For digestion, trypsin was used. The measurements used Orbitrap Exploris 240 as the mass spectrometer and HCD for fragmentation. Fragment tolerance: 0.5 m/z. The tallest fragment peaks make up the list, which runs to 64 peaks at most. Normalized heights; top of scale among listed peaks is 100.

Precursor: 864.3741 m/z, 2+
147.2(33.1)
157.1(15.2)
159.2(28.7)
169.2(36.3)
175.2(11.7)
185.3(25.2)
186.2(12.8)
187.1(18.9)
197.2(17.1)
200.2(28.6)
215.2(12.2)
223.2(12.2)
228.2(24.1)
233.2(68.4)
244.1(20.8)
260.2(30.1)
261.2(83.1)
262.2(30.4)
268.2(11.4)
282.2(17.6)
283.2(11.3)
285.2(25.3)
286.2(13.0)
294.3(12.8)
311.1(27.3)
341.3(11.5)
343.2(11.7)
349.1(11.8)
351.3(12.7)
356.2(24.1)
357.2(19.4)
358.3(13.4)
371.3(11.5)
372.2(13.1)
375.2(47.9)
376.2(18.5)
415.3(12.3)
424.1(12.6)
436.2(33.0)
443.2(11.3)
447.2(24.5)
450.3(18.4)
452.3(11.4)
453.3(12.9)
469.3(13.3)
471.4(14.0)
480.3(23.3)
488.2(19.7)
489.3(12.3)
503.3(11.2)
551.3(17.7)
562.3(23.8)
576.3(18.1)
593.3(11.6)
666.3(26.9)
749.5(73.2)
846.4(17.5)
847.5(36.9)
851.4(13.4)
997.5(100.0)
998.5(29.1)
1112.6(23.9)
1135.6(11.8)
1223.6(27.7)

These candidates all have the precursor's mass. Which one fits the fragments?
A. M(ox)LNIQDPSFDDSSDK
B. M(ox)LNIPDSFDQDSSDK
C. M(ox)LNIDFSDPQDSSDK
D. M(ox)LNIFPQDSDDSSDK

Select A (M(ox)LNIQDPSFDDSSDK). b and y ions matched to peaks: 12 for A, 9 for B, 9 for C and 9 for D.

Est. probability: 99%
Identified fragments:
147.2: y1
262.2: y2
349.1: y3
436.2: y4
551.3: y5
666.3: y6
997.5: y9
1112.6: y10
261.2: b2
375.2: b3
488.2: b4
471.4: b4-NH3
233.2: a2
244.1: y2-H2O or b2-NH3
998.5: y9 isotope